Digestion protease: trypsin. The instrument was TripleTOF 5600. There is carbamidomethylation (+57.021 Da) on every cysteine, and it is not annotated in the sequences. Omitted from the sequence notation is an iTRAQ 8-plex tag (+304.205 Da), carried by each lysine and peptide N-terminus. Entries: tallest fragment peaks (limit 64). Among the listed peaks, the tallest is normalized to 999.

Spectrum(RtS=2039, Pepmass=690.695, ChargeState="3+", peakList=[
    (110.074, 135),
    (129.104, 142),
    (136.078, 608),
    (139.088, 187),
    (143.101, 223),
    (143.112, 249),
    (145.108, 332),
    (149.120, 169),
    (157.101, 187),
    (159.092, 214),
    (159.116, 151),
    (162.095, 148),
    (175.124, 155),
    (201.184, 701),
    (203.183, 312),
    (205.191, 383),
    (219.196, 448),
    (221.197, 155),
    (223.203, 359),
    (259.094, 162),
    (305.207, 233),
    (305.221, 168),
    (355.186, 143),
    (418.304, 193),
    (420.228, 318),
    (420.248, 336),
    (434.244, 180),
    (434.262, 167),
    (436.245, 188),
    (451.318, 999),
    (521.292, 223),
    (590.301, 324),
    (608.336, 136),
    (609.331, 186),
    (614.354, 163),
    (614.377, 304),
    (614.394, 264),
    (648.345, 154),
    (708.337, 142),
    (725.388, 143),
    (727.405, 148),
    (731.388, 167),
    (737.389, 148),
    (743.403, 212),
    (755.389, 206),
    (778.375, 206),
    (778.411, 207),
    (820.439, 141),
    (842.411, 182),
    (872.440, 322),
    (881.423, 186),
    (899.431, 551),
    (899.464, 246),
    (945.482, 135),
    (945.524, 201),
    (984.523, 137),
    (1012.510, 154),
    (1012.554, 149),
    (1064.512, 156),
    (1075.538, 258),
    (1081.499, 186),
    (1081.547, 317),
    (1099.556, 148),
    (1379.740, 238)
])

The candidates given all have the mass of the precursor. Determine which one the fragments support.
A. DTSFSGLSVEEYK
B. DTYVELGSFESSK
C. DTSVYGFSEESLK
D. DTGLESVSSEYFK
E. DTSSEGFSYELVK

DTSFSGLSVEEYK, choice A. The b and y ion matches total 8 for A, 2 for B, 2 for C, 3 for D and 3 for E.

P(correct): 99%
Matched peaks:
  451.318 y1
  614.377 y2
  521.292 b2
  755.389 b4
  842.411 b5
  899.431 b6
  1012.510 b7
  1099.556 b8
  590.301 b3-18
  737.389 b4-18
  881.423 b6-18
  1081.547 b8-18
  984.523 a7
  136.078 imm Y